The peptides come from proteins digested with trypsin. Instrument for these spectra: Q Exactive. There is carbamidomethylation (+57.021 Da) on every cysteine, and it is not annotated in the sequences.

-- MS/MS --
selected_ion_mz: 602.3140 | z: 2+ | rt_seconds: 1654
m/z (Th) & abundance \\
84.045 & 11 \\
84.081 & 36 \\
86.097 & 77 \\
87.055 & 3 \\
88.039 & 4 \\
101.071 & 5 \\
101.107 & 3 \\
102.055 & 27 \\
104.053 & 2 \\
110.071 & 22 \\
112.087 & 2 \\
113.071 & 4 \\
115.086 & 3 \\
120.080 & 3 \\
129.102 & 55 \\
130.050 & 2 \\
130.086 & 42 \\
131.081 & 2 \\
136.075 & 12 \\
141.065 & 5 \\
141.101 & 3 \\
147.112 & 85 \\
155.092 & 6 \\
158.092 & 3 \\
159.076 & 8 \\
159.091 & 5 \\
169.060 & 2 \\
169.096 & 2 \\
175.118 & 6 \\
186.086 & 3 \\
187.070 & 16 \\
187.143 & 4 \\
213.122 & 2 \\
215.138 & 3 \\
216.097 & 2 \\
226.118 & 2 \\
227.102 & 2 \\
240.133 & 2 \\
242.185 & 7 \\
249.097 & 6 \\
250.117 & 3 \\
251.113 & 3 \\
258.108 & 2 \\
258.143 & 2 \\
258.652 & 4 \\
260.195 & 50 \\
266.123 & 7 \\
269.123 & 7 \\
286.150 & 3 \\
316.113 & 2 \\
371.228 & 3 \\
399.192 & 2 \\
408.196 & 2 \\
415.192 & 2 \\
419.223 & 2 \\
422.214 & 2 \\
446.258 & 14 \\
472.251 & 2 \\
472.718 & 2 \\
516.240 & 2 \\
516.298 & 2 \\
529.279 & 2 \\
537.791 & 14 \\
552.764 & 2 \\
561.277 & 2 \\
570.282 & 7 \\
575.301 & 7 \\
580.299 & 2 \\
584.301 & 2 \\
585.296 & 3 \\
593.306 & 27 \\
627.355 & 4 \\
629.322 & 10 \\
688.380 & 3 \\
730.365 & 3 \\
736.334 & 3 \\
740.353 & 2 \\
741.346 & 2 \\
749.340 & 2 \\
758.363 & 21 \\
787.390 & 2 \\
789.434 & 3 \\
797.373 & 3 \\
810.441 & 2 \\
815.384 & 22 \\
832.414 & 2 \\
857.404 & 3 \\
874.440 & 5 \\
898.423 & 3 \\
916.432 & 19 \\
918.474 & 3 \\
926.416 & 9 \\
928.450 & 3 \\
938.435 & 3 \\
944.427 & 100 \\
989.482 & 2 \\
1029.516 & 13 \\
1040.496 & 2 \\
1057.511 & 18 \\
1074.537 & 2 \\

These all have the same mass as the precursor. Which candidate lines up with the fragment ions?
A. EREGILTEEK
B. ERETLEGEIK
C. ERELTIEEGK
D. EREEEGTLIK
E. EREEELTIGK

Answer B: ERETLEGEIK. Matched ions (b and y): 8 for A, 18 for B, 9 for C, 10 for D and 7 for E.

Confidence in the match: secure, 99%
Assigned peaks: 84.045 [immonium E-H2O], 84.081 [immonium K-NH3], 86.097 [immonium L/I], 101.107 [immonium K], 102.055 [a1], 112.087 [immonium R-NH3], 129.102 [y1-H2O], 130.086 [y1-NH3], 147.112 [y1], 159.076 [int(EG-CO)], 169.060 [int(EG-H2O)], 187.070 [int(EG)], 187.143 [int(TL-CO)], 215.138 [int(TL)], 242.185 [y2-H2O], 260.195 [y2], 269.123 [b2-NH3], 286.150 [b2], 316.113 [int(EGE)], 371.228 [y3-H2O], 399.192 [b7-H2O²⁺], 408.196 [b7²⁺], 415.192 [b3], 446.258 [y4], 472.718 [b8²⁺], 516.240 [b4], 529.279 [y9-NH3²⁺], 537.791 [y9²⁺], 575.301 [y5], 593.306 [p-H2O²⁺], 629.322 [b5], 688.380 [y6], 730.365 [a6], 740.353 [b6-H2O], 758.363 [b6], 787.390 [a7], 789.434 [y7], 797.373 [b7-H2O], 815.384 [b7], 916.432 [a8], 918.474 [y8], 926.416 [b8-H2O], 944.427 [b8], 1029.516 [a9], 1057.511 [b9]